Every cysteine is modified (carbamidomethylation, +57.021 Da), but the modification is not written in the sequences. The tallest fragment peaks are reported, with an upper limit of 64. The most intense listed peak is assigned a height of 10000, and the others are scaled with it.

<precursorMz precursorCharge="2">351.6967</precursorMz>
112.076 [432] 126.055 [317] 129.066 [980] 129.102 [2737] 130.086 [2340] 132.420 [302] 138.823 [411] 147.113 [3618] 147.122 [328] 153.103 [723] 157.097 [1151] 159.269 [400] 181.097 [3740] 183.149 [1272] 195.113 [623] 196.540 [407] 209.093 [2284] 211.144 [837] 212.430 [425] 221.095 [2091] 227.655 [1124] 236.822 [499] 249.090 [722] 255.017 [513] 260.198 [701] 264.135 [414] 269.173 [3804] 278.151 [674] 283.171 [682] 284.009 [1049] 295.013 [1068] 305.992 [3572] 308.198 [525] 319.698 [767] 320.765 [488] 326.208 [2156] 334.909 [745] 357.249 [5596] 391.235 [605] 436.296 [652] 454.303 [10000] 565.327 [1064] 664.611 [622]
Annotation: {"y(1)-H2O": 129.102, "y(1)-NH3": 130.086, "y(1)": 147.113, "int(PI-CO)": 183.149, "int(PP)": 195.113, "int(PI)": 211.144, "a(2)": 221.095, "y(4)²⁺": 227.655, "b(2)": 249.090, "y(2)": 260.198, "y(5)-H2O²⁺": 269.173, "int(PPI)": 308.198, "precursor-CH4SO²⁺": 319.698, "y(3)": 357.249, "y(4)": 454.303}
Top candidate: M(ox)TPPIK
How sure: probable, 95%
Monoisotopic mass: 701.3782 Da
Matched intensity: 58%
Bonds covered: 4 of 5
Source protein: Splicing factor 3B subunit 1 (SF3B1, O75533)
Taxon: Homo sapiens
Order not shown by the fragments: M1-T2

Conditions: Source organism: Homo sapiens. The proteins were cleaved with trypsin. Ion dissociation was performed by HCD.